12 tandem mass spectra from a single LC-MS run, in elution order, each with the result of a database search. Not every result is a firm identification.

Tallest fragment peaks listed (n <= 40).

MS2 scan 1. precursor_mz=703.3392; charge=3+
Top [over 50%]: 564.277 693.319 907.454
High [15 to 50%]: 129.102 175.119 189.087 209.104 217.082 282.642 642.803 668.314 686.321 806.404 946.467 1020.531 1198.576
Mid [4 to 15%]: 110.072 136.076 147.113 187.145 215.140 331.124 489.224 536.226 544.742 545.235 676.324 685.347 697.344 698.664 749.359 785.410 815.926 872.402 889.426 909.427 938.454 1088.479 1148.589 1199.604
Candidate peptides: {"SENM(ox)KPQEQLTLEPYER": "almost certain"}
Peak assignments: 175.119: y1; 564.277: y4; 282.642: y4++; 693.319: y5; 806.404: y6; 907.454: y7; 1020.531: y8; 1148.589: y9; 815.926: y13++; 946.467: y15++; 217.082: b2; 331.124: b3; 1088.479: b9; 544.742: b9++; 536.226: b9-NH3++; 642.803: b11-H2O++; 189.087: a2; 697.344: precursor-H2O+++; 187.145: internal-LT-CO; 215.140: internal-LT; 136.076: immonium Y

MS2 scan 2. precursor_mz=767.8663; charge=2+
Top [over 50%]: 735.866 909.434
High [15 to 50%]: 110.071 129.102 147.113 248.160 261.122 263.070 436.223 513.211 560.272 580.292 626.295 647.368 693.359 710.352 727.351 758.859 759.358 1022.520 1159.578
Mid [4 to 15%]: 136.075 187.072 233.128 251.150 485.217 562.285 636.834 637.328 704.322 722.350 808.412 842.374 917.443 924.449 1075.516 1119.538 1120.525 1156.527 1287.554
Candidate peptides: {"N(deam)M(ox)LHITDTGVGMTK": "almost certain"}
Peak assignments: 147.113: y1; 248.160: y2; 436.223: y4; 693.359: y7; 909.434: y9; 1022.520: y10; 1159.578: y11; 580.292: y11++; 636.834: y12++; 710.352: y13++; 263.070: b2; 513.211: b4; 626.295: b5; 727.351: b6; 842.374: b7; 1156.527: b11; 129.102: y1-H2O; 485.217: a4; 735.866: precursor-CH4SO++; 758.859: precursor-H2O++; 759.358: precursor-NH3++; 251.150: internal-LH; 110.071: immonium H

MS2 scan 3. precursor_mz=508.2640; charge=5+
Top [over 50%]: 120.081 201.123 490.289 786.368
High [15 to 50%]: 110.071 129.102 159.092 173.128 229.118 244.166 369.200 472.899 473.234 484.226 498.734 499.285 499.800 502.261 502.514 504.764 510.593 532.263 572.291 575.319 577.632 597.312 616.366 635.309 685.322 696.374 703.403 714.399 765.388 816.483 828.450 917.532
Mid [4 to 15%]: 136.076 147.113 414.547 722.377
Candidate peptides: {"(cam)-HVTHPDIQFHFLPSQVIDHGR": "less likely", "HVTH(cam)PDIQFHFLPSQVIDHGR": "less likely", "H(cam)VTHPDIQFHFLPSQVIDHGR": "less likely"}
Peak assignments (best match): 369.200: y3; 484.226: y4; 597.312: y5; 696.374: y6; 504.764: y9++; 532.263: b4; 635.309: b10++; 472.899: b11+++; 765.388: b12++; 510.593: b12+++; 110.071: immonium H; 120.081: immonium F; 473.234: b11+++ 13C

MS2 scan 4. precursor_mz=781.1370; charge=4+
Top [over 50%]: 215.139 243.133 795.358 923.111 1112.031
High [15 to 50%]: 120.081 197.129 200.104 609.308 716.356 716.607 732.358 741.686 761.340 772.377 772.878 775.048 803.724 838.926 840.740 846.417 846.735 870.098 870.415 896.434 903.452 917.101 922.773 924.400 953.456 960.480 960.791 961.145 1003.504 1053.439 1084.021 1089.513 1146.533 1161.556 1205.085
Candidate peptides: no reliable match

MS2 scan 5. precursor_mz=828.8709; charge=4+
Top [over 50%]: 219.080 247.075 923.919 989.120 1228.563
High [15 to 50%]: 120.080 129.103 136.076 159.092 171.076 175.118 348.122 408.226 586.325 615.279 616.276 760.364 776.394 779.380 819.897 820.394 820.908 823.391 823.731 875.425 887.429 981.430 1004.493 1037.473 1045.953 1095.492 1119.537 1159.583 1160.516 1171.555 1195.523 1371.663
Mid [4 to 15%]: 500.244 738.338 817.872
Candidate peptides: {"DMTPPVNPAAEVEDPDDYKPEDWDE(cam)RPK": "less likely"}
Peak assignments: 586.325: y4; 887.429: y6; 1228.563: y9; 760.364: y11++; 817.872: y12++; 923.919: y14++; 616.276: y14+++; 981.430: y15++; 1045.953: y16++; 1095.492: y17++; 1195.523: y19++; 989.120: y25+++; 247.075: b2; 348.122: b3; 129.103: y1-H2O; 219.080: a2; 408.226: internal-PPVN; 136.076: immonium Y; 159.092: immonium W

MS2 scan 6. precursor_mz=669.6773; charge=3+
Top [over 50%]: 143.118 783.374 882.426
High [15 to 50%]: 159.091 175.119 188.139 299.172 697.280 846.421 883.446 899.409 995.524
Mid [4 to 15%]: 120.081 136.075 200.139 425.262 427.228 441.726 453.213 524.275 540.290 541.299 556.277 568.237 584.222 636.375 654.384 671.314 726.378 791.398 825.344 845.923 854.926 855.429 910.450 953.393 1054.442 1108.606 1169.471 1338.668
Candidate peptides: {"(cam)-LQQELDDLLVDQDHLR": "less likely", "(cam)-IQQELDDLLVDQDHLR": "less likely"}
Peak assignments (best match): 175.119: y1; 425.262: y3; 540.290: y4; 783.374: y6; 441.726: y7++; 995.524: y8; 1108.606: y9; 1338.668: y11; 726.378: y12++; 854.926: y14++; 299.172: b2; 427.228: b3; 556.277: b4; 899.409: b7; 845.923: y14-H2O++; 846.421: y14-NH3++; 910.450: y15-NH3++; 143.118: a1; 855.429: y14++ 13C

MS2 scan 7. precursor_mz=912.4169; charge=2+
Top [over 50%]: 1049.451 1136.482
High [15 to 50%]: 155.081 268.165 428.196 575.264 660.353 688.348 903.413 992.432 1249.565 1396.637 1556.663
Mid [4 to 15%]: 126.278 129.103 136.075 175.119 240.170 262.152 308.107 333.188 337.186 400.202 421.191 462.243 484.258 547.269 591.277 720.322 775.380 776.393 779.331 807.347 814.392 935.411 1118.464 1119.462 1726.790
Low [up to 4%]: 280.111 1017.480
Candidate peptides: {"PGIC(cam)FLSGGQSEEEASR": "almost certain"}
Peak assignments: 175.119: y1; 262.152: y2; 333.188: y3; 591.277: y5; 720.322: y6; 807.347: y7; 935.411: y8; 992.432: y9; 1049.451: y10; 1136.482: y11; 1249.565: y12; 1396.637: y13; 1556.663: y14; 155.081: b2; 268.165: b3; 428.196: b4; 575.264: b5; 688.348: b6; 775.380: b7; 1017.480: b10; 1118.464: y11-H2O; 1119.462: y11-NH3; 814.392: b8-H2O; 240.170: a3; 400.202: a4; 547.269: a5; 660.353: a6; 903.413: precursor-H2O++; 280.111: internal-C(cam)F-CO; 308.107: internal-C(cam)F; 421.191: internal-IC(cam)F

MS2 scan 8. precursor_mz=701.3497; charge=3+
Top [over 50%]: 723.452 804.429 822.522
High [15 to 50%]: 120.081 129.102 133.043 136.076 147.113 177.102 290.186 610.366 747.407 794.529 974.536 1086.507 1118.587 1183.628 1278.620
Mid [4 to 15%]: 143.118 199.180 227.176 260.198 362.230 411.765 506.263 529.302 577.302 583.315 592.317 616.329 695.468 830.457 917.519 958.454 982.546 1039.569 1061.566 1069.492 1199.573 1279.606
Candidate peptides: {"DKPTYDEIFYTLSPIN(deam)GK": "about even"}
Peak assignments: 147.113: y1; 529.302: y5; 616.329: y6; 830.457: y8; 129.102: y1-H2O; 120.081: immonium F; 136.076: immonium Y

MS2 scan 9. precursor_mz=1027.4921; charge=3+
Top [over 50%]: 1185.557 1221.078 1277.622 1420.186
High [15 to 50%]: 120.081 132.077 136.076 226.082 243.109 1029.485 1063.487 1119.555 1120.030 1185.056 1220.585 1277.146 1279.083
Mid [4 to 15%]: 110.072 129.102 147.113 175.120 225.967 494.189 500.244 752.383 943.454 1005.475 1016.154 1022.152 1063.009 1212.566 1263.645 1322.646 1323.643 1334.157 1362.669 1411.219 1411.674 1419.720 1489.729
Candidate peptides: no confident match

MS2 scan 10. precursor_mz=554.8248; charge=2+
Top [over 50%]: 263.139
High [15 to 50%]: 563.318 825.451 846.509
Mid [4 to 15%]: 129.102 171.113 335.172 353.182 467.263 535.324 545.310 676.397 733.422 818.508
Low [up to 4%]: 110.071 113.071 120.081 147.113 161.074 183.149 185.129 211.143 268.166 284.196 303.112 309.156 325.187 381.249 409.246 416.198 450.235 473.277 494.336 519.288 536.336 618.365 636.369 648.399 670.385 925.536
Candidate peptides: {"IGIPGPTPLPF": "almost certain"}
Peak assignments: 263.139: y2; 473.277: y4; 825.451: y8; 171.113: b2; 284.196: b3; 381.249: b4; 535.324: b6; 636.369: b7; 733.422: b8; 846.509: b9; 618.365: b7-H2O; 818.508: a9; 183.149: internal-IP-CO; 211.143: internal-IP; 268.166: internal-GIP; 325.187: internal-GIPG; 353.182: internal-PGPT; 409.246: internal-PTPL; 450.235: internal-PGPTP; 563.318: internal-PGPTPL; 120.081: immonium F

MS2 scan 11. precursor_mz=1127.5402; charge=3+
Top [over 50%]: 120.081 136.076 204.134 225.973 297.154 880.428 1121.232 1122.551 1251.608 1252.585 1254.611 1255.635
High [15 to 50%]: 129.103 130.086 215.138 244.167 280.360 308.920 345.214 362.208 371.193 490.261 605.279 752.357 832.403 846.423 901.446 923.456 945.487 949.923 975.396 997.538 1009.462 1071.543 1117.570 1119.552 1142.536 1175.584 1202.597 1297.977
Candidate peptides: {"DVGVIAM(ox)ELYFPAQYVDQAELEQFDGASAGK with an M+3 precursor": "highly likely"}
Peak assignments: 204.134: y2; 362.208: y4; 490.261: y6; 605.279: y7; 752.357: y8; 880.428: y9; 1009.462: y10; 1122.551: y11; 1251.608: y12; 371.193: b4; 1254.611: b11; 129.103: y1-H2O; 130.086: y1-NH3; 297.154: internal-PAQ; 120.081: immonium F; 136.076: immonium Y

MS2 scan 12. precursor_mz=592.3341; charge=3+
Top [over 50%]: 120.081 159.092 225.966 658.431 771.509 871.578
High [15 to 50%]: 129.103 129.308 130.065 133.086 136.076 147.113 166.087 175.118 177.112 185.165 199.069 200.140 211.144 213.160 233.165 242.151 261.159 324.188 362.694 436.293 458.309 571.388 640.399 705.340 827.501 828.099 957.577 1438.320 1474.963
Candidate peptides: {"IFNTN(deam)NLWISLLAVR": "less likely", "IFN(deam)TNNLWISLLAVR": "less likely", "IFNTNN(deam)LWISLLAVR": "less likely"}
Peak assignments (best match): 175.118: y1; 458.309: y4; 571.388: y5; 658.431: y6; 771.509: y7; 957.577: y8; 261.159: b2; 233.165: a2; 120.081: immonium F; 159.092: immonium W

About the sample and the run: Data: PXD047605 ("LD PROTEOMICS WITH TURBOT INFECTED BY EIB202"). Sample source (organism): Scophthalmus maximus. Sample details: material: liver lipid droplets; time: 48 hours post-injection; treatment: PBS injection (control). The proteins were cleaved with trypsin. MS/MS on Q Exactive HF, fragmentation by HCD.